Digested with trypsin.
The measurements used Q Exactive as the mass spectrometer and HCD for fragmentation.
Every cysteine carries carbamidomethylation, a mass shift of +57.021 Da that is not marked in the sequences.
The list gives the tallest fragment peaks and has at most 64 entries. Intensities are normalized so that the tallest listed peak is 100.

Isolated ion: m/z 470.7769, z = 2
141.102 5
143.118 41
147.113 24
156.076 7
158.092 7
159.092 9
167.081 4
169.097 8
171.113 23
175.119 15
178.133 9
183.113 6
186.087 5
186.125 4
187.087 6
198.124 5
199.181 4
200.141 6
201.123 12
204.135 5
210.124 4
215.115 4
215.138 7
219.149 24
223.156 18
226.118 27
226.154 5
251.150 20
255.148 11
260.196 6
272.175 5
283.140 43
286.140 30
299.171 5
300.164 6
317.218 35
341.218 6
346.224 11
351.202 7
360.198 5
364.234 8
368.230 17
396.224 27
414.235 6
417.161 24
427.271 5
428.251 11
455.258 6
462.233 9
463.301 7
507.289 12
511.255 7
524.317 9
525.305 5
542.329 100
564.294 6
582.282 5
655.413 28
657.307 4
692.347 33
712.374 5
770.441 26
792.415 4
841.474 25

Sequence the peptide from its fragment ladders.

Precursor: m/z 470.7769; charge: 2+; neutral mass: 939.539 Da.

y ladder, starting at 19.018 for water plus a proton, read from the C-terminus:
y1 147.113: +128.095 = K
y2 260.196: +113.083 = L/I
y3 317.218: +57.022 = G
y5 542.329: +225.111 = a gap (could be P + Q, in either order)
y6 655.413: +113.084 = L/I
y7 770.441: +115.028 = D
y8 841.474: +71.033 = A
From the final y ion to the full peptide (MH+): 99.07 = V

b ladder from the N-terminus, baseline proton = 1.007:
b2 171.113: +170.106 = a gap (could be A + V, or G + L/I, in either order)
b3 286.140: +115.027 = D

Result: VADL{225.111}GLK, incomplete where a mass is shown. Mass does not tell L from I, so L stands for either.

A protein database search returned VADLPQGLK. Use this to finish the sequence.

The gap of 225.111 is PQ, calculated 225.111.
Whole peptide: calculated 939.539 Da, measured 939.539.

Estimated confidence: 0.99
Matched peaks: 147.113 (y1), 260.196 (y2), 317.218 (y3), 542.329 (y5), 655.413 (y6), 770.441 (y7), 841.474 (y8), 171.113 (b2), 286.140 (b3), 428.251 (y4-NH3), 525.305 (y5-NH3), 143.118 (a2), 158.092 (int. QG-CO), 186.087 (int. QG), 198.124 (int. PQ-CO), 226.118 (int. PQ), 283.140 (int. PQG), 299.171 (int. QGL), 396.224 (int. LPQG)